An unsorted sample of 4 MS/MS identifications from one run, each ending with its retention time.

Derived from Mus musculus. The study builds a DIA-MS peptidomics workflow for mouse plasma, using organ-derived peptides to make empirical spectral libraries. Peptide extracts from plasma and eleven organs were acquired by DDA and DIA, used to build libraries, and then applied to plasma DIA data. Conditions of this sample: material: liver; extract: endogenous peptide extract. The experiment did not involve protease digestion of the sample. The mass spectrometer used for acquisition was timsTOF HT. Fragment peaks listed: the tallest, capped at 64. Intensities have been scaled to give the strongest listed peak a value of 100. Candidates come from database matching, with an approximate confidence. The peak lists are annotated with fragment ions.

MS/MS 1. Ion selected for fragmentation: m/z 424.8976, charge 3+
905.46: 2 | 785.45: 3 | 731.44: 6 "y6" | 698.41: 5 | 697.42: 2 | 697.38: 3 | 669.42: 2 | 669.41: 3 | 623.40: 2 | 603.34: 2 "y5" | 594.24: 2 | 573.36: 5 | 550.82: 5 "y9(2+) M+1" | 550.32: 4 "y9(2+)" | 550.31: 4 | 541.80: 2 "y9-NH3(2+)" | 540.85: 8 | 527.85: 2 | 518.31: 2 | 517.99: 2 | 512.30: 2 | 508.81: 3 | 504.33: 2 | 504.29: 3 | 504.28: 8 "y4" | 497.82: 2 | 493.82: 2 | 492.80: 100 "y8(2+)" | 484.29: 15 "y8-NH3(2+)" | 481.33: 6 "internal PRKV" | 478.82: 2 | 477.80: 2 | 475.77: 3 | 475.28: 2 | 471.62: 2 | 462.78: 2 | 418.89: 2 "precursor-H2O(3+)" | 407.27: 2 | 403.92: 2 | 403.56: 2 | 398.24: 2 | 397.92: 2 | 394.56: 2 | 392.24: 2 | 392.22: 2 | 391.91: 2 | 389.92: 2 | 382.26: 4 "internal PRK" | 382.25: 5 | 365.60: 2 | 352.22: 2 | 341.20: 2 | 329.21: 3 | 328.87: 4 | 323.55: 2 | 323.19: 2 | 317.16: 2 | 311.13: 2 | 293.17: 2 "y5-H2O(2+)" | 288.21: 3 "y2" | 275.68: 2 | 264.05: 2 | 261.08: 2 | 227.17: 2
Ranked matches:
#1 [Acetyl]-MDPRKVSELR (secure, 99%)
Retention time: 21.3 min

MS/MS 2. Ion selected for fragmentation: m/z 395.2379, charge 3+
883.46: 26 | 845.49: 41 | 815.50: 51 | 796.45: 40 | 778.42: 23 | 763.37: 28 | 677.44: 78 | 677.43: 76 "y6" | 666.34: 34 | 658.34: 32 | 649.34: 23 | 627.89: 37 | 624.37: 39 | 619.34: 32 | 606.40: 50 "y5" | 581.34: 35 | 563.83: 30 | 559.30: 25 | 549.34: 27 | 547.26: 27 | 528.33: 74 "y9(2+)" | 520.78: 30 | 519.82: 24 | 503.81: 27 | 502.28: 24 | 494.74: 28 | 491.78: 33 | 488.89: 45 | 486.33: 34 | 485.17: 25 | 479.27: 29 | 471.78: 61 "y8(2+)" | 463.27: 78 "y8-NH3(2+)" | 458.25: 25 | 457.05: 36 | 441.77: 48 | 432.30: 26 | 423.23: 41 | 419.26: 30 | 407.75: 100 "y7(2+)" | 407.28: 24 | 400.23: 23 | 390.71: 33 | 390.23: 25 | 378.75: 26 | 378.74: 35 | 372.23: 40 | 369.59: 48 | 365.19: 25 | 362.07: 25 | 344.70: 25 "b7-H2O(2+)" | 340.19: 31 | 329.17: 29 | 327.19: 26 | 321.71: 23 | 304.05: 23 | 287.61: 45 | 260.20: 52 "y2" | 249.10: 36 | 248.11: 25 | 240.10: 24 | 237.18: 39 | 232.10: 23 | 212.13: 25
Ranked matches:
#1 GALQHAKAFLK (secure, 99%)
Retention time: 13.8 min

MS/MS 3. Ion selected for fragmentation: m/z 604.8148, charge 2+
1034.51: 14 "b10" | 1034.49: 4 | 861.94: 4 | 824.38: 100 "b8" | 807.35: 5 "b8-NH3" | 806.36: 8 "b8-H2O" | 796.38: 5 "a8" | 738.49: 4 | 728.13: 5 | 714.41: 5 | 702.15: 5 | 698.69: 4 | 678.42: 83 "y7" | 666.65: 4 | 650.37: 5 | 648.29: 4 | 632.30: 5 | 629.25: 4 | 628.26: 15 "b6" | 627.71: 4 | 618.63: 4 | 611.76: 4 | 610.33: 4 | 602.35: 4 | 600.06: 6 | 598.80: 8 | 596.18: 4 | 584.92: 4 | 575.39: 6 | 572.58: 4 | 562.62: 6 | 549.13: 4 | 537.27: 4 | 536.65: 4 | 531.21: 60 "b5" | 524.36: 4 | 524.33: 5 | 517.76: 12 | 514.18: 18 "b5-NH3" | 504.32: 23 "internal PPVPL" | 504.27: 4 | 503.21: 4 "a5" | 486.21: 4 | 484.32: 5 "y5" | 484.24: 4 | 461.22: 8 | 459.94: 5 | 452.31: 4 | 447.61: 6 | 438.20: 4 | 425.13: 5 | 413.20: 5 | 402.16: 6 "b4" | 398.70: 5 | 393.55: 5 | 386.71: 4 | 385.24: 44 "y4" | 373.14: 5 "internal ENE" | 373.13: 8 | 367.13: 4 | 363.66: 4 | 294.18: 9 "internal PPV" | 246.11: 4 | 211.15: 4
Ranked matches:
#1 SAENEPPVPLVG (secure, 99%)
Retention time: 33.1 min

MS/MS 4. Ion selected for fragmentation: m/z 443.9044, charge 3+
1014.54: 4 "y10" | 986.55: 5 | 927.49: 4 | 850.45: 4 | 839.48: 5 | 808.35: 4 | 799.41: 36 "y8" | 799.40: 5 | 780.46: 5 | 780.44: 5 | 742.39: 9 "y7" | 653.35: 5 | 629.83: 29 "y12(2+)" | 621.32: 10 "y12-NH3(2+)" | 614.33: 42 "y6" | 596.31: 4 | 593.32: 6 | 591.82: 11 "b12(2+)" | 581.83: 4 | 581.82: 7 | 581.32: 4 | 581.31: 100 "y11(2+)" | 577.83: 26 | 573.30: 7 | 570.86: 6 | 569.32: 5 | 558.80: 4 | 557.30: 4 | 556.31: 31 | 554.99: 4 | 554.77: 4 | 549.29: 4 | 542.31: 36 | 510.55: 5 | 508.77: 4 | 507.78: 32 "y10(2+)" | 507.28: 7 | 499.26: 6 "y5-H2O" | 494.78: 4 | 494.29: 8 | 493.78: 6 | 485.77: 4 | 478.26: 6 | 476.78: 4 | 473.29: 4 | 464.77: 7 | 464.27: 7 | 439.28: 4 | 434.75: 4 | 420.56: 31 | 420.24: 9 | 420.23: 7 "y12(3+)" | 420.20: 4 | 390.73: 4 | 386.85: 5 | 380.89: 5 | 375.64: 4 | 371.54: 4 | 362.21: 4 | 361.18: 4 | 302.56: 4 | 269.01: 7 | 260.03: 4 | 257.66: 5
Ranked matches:
#1 APFSKGQPRGGVE (secure, 99%)
Retention time: 8.5 min